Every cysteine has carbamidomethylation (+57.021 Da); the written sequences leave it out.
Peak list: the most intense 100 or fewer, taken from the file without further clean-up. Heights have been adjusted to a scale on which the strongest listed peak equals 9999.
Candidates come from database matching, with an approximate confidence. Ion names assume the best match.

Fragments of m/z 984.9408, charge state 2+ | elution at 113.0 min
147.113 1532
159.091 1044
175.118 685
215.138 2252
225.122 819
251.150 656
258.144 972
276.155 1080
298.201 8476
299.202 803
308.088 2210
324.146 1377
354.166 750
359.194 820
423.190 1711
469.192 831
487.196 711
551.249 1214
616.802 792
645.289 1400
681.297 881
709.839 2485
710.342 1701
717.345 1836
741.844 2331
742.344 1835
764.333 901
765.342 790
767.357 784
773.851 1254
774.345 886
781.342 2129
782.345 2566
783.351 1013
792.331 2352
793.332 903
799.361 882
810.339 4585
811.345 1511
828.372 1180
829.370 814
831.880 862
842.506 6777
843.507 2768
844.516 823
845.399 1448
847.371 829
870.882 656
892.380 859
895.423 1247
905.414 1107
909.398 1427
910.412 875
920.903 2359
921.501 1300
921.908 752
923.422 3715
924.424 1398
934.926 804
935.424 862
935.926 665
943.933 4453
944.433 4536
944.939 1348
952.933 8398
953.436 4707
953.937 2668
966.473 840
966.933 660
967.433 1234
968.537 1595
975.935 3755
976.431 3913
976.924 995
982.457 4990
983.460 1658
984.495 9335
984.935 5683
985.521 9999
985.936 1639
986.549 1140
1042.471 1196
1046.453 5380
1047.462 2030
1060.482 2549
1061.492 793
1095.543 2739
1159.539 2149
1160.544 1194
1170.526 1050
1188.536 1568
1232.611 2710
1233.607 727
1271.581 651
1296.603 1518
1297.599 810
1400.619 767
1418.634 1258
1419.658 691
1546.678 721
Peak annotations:
parent^2+	984.94
y8	1046.45
y8-CH4SO	982.46
b6	810.34
parent-H2O^2+ iso1	976.43
parent-H2O^2+	975.94
b7	923.42
y9-CH4SO	1095.54
a6	782.35
b8	1060.48
y11-CH4SO^2+	709.84
b6-H2O	792.33
y11^2+	741.84
a2	215.14
y9	1159.54
y6	781.34
y8 iso1	1047.46
y6-CH4SO	717.35
y11^2+ iso1	742.34
y3	423.19
y11-CH4SO^2+ iso1	710.34
y8-CH4SO iso1	983.46
b9	1188.54
y1	147.11
y10	1296.60
b6 iso1	811.35
y7-CH4SO	845.40
y7	909.40
b10^2+	645.29
b7 iso1	924.42
int WH	324.15
b11	1418.63
b12^2+	773.85
y4	551.25
b8-H2O	1042.47
a9	1160.54
b7-H2O	905.41
y2	276.16
b9-H2O	1170.53
immonium W	159.09
a6 iso1	783.35
parent-H2O^2+ iso2	976.92
y2-H2O	258.14
b6-H2O iso1	793.33
y12^2+	799.36
y7-NH3	892.38
b4-H2O	469.19
b13^2+	847.37
y3-CH4SO	359.19
b2-H2O	225.12
y10 iso1	1297.60
b8 iso1	1061.49
y12-CH4SO^2+	767.36
b11-H2O	1400.62
b3-H2O	354.17
b12	1546.68
b4	487.20
int HI	251.15
b10-H2O	1271.58
Peptide matches:
- ELEDWHIHQTEQM(ox)EK [0.99]
PTMs: oxidation on M13
Precursor mass error: -0.7 ppm
Explained intensity: 52%
Backbone bonds with an ion: 12 of 14
Taxon: Danio rerio
Observed mass: 1967.867 Da

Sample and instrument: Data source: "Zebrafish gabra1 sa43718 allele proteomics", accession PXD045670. The biological material was derived from Danio rerio. Experimental condition: material: whole brain homogenate. enzyme=trypsin. Tandem mass spectra were obtained on Q Exactive.